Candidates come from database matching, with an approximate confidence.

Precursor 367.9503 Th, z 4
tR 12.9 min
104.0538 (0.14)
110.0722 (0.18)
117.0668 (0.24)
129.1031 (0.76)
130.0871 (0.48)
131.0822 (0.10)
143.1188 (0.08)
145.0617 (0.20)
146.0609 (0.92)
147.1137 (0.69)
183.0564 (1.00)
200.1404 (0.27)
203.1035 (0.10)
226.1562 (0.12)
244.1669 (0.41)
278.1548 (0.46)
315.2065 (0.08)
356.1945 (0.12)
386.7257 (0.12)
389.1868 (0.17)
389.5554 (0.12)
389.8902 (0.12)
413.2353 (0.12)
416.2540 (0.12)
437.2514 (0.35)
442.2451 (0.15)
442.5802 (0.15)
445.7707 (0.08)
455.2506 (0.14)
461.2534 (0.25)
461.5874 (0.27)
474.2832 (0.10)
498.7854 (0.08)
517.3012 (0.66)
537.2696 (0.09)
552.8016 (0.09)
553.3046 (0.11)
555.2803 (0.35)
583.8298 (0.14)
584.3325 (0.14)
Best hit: SGSAHRPKAAVEMK (almost certain)
PTMs: none
Error: +7.1 ppm
Share of listed intensity explained: 50%
Precursor neutral mass: 1467.772 Da
Ion assignments:
104.0538 (0.14) [immonium M]
110.0722 (0.18) [immonium H]
117.0668 (0.24) [a2]
129.1031 (0.76) [y1-H2O]
130.0871 (0.48) [y1-NH3]
131.0822 (0.10) [none]
143.1188 (0.08) [none]
145.0617 (0.20) [b2]
146.0609 (0.92) [none]
147.1137 (0.69) [y1]
183.0564 (1.00) [none]
200.1404 (0.27) [none]
203.1035 (0.10) [none]
226.1562 (0.12) [none]
244.1669 (0.41) [none]
278.1548 (0.46) [y2]
315.2065 (0.08) [none]
356.1945 (0.12) [none]
386.7257 (0.12) [none]
389.1868 (0.17) [y3-H2O]
389.5554 (0.12) [y10+++]
389.8902 (0.12) [y10+++ isotope]
413.2353 (0.12) [y11+++]
416.2540 (0.12) [none]
437.2514 (0.35) [y8++]
442.2451 (0.15) [y12+++]
442.5802 (0.15) [y12+++ isotope]
445.7707 (0.08) [none]
455.2506 (0.14) [none]
461.2534 (0.25) [y13+++]
461.5874 (0.27) [y13+++ isotope]
474.2832 (0.10) [none]
498.7854 (0.08) [none]
517.3012 (0.66) [none]
537.2696 (0.09) [none]
552.8016 (0.09) [none]
553.3046 (0.11) [none]
555.2803 (0.35) [none]
583.8298 (0.14) [y10++]
584.3325 (0.14) [y10++ isotope]

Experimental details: The sample under study is from Homo sapiens. Sample details: method: Q Exactive, LC-MS/MS. Digestion was done with trypsin. The data were collected using HCD fragmentation.